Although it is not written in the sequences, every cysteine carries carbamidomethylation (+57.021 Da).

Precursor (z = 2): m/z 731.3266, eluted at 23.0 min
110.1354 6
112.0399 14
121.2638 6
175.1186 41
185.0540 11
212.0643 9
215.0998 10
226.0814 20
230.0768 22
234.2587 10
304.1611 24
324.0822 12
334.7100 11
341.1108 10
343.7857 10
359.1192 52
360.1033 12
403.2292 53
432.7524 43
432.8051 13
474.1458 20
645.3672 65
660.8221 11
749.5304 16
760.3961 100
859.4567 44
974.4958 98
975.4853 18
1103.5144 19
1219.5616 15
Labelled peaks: {"y1": 175.1186, "y2": 304.1611, "y3": 403.2292, "y5": 645.3672, "y6": 760.3961, "y7": 859.4567, "y8": 974.4958, "b3": 359.1192, "b2-H2O": 226.0814, "b3-H2O": 341.1108, "int ND": 230.0768, "int DED": 360.1033, "int NDED": 474.1458}
Peptide call: (ac)-SNDEDVDNKVER
Confidence: high
Lower-ranked matches: none found
Modifications: acetylation on the N-terminus
Chemical formula: C57H92N18O27
Backbone bonds with an ion: 8 of 11
Source protein: Serine--tRNA ligase, cytoplasmic (SARS1, P49591)
Residues: 146-157
Protein's organism: Homo sapiens
Precursor neutral mass: 1460.639 Da

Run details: The sample is from Homo sapiens. The technique used to fragment the peptides was HCD.